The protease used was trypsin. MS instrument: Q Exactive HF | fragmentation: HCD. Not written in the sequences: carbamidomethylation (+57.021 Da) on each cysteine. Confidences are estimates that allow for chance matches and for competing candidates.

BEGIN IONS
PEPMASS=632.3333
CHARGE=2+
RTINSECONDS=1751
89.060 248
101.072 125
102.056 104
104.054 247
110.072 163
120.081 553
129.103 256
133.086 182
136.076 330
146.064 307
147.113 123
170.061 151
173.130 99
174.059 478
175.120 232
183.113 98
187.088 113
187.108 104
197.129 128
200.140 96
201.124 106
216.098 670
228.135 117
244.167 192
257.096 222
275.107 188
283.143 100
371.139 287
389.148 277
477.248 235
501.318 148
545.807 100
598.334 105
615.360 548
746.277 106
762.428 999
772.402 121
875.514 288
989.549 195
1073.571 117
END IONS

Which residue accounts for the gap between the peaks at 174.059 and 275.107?
The interval measures 101.048 and matches threonine (T), residue mass 101.048.

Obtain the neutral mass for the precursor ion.
A neutral mass of 1262.652 Da follows from (m/z − 1.00728) × 2.

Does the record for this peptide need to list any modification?
Reportable modification: yes; acetylation on the N-terminus.

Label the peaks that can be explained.
147.11 = y1 | 244.17 = y2 | 501.32 = y4 | 615.36 = y5 | 762.43 = y6 | 875.51 = y7 | 989.55 = y8 | 545.81 = y9^2+ | 174.06 = b1 | 275.11 = b2 | 389.15 = b3 | 129.10 = y1-H2O | 598.33 = y5-NH3 | 1073.57 = y9-NH3 | 257.10 = b2-H2O | 371.14 = b3-H2O | 146.06 = a1 | 200.14 = int NL-CO | 216.10 = int TN | 228.14 = int NL | 104.05 = M immonium | 120.08 = F immonium

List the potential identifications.
[Acetyl]-MTNLFNTRPK, probable